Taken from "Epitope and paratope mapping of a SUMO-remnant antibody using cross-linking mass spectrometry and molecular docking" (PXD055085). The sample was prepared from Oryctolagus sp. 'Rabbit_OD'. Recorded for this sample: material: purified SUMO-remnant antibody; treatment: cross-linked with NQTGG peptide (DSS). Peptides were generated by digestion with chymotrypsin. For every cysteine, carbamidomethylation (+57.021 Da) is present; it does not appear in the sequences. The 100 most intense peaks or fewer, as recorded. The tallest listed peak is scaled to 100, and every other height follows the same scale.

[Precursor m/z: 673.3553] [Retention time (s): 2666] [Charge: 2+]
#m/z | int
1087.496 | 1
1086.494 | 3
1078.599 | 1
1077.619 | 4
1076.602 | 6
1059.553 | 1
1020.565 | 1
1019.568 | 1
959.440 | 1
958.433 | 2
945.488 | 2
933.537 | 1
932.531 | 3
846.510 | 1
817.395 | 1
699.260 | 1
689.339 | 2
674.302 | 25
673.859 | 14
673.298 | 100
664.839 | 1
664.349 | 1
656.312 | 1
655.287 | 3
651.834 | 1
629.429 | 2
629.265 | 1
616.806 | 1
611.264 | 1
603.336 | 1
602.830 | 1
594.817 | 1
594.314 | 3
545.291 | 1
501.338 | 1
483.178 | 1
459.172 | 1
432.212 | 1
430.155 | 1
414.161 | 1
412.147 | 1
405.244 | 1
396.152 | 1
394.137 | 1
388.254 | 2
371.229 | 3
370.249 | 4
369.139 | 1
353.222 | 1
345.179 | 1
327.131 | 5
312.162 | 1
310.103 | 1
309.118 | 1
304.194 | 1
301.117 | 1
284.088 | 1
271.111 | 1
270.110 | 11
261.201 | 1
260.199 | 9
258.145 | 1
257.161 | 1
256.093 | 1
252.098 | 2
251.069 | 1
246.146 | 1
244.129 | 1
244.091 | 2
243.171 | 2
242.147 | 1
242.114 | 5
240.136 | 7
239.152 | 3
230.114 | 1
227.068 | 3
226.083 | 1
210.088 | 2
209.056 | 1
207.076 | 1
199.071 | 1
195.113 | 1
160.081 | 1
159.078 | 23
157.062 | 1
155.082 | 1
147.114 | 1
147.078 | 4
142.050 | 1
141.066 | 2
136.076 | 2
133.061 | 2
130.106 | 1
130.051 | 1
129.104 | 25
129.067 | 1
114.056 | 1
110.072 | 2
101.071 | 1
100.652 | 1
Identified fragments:
- y2+ +KL, 260.199
- y3+ +Q, 388.254
- y4+ +I, 501.338
- y5+ +K, 629.429
- y8+ +SSE, 932.531
- y9+ +S, 1019.568
- y10+ +G, 1076.602
- y11++ +Q, 602.830
- b1+ +[Delta:H(2)C(2)]-D, 142.050
- b2+ +Q, 270.110
- b3+ +G, 327.131
- b4+ +S, 414.161
- b9+, 958.433
- b10+ +Q, 1086.494
- y2-NH3+, 243.171
- y3-NH3+, 371.229
- y10-NH3+, 1059.553
- y11-NH3++, 594.314
- b2-H2O+, 252.098
- b3-H2O+, 309.118
- b3-NH3+, 310.103
- b4-H2O+, 396.152
- b5-H2O+, 483.178
- b7-H2O+, 699.260
- a1+, 114.056
- a2+, 242.114
- parent-H2O++, 664.349
- parent-NH3++, 664.839
- SEK internal, 345.179
- immonium Q, 101.071
- y2+ isotope, 261.201
- b2+ isotope, 271.111
- y11-NH3++ isotope, 594.817
- y11++ isotope, 603.336
- y8+ isotope, 933.537
- b9+ isotope, 959.440
- y9+ isotope, 1020.565
- b10+ isotope, 1087.496
Rank 1: [Delta:H(2)C(2)]-DQGSSSEKIQKL
Match confidence: 0.85
Competing matches: another sequence or form - 0.15
Modified residues: an acetaldehyde adduct on the N-terminus; Share of listed intensity explained: 23%; Neutral mass: 1344.696 Da; Residues the ladder does not order: S5-E7, K11-L12